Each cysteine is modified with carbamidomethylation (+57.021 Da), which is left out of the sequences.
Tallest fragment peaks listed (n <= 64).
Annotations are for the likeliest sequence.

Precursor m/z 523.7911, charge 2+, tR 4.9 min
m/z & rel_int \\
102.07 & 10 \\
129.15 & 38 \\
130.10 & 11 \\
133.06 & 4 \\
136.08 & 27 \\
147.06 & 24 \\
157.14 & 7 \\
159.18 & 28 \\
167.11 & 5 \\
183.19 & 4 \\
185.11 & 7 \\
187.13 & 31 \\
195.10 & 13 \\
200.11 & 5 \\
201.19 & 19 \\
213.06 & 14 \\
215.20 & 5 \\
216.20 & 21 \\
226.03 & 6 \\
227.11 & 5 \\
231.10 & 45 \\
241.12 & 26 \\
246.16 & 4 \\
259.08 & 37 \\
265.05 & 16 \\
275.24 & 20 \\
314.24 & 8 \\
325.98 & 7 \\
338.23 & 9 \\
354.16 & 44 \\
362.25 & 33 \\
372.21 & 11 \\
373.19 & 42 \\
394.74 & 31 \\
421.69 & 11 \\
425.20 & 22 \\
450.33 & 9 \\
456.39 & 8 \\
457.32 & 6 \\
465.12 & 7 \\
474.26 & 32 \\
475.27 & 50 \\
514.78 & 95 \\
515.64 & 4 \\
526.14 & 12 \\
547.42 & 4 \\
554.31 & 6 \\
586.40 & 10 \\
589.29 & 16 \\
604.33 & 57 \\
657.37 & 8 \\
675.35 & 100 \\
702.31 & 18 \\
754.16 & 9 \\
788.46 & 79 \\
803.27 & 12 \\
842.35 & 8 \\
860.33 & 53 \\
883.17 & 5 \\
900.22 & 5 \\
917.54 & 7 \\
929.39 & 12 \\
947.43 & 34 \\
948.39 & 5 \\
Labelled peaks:
mz,ion
102.07,a1
129.15,y1-H2O
147.06,y1
231.10,a2
241.12,b2-H2O
259.08,b2
275.24,y2
338.23,y6++
354.16,b3-H2O
362.25,y3
372.21,b3
394.74,y7++
425.20,b4-H2O
475.27,y4
514.78,precursor-H2O++
554.31,b5-H2O
586.40,y5-H2O
604.33,y5
657.37,y6-H2O
675.35,y6
788.46,y7
917.54,y8
Hits:
1. EELAELSKK (secure)
Modifications: none | Formula: C45H79N11O17 | Monoisotopic mass: 1045.5655 Da | Mass error: +2.0 ppm | Matched intensity: 58% | Bond coverage: 8 of 8 | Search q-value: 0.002 | Measured neutral mass: 1045.568 Da | Order not fixed by the main ion series: none

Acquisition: Proteins were digested with trypsin. The mass spectrometer was Orbitrap Fusion Lumos. Fragment tolerance: 0.5 m/z.